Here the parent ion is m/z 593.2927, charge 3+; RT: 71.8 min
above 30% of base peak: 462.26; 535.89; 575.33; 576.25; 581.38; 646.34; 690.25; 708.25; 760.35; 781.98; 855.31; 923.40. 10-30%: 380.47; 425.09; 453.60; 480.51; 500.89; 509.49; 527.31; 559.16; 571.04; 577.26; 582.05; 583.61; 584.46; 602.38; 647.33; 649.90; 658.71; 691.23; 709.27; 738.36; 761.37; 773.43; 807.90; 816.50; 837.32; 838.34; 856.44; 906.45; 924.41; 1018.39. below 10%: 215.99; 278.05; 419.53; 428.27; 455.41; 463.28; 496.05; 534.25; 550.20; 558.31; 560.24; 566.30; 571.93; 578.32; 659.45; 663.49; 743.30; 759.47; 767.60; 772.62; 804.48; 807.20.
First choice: NTSYEIFYNALDTVK - almost certain, 99%
Calculated mass: 1776.8570 Da
Intensity explained: 60%
Bonds covered: 9 of 14
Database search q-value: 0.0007
Measured neutral mass: 1776.856 Da
Annotated peaks: b2 at 215.99; b7++ at 428.27; y4 or y8++ at 462.26; y9++ at 535.89; y5 at 575.33; y5 iso1 at 576.25; b10++ at 602.38; y6 at 646.34; y6 iso1 at 647.33; b11-H2O++ at 649.90; b11++ at 658.71; b6-H2O at 690.25; b6 at 708.25; b6 iso1 at 709.27; y12++ at 738.36; y7-NH3 at 743.30; y7 at 760.35; y7 iso1 at 761.37; y13++ at 781.98; b14++ at 816.50; b7-H2O at 837.32; b7 at 855.31; b7 iso1 at 856.44; y8 at 923.40; y8 iso1 at 924.41; b8 at 1018.39

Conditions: Enzyme used for proteolysis: trypsin. These are CID spectra acquired on LTQ Orbitrap Velos. Fragment tolerance: 0.5 m/z.